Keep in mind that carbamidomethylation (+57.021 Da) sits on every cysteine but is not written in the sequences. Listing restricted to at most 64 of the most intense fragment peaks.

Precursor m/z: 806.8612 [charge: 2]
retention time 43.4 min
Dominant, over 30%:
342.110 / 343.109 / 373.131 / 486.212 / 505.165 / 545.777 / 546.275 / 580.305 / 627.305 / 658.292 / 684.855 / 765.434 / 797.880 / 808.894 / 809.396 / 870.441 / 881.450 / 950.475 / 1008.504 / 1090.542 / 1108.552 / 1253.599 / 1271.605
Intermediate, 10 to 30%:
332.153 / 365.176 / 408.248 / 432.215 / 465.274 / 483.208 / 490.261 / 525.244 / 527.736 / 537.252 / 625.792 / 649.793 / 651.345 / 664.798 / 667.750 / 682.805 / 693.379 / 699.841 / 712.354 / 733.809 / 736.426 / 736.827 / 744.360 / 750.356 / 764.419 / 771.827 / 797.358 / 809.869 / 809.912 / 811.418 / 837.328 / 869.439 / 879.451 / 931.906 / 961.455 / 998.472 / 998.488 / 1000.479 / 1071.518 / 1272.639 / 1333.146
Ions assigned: y(2) = 342.110 | y(3) = 505.165 | b(11)-18^2+ = 545.777 | b(11)-18^2+ isotope = 546.275 | b(5) = 580.305 | b(12)-18^2+ = 627.305 | b(6) = 693.379 | a(7) = 736.426 | b(7) = 764.419 | b(8) = 879.451 | b(9) = 950.475 | b(11)-18 = 1090.542 | b(11) = 1108.552 | b(12)-18 = 1253.599 | b(12) = 1271.605
Candidate sequences:
* IHEISLADAGTYYC (fairly confident)
Mods: only the fixed ones
Monoisotopic mass: 1611.7239 Da
Matched intensity: 34%
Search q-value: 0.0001
Measured neutral mass: 1611.708 Da
Peptide ends: one end was not made by the enzyme

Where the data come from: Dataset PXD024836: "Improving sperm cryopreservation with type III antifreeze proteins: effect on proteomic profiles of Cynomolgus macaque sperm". Recorded for this sample: organism: Macaca fascicularis; material: sperm. Enzymatic digestion was performed using trypsin. Note that the instrument was timsTOF Pro.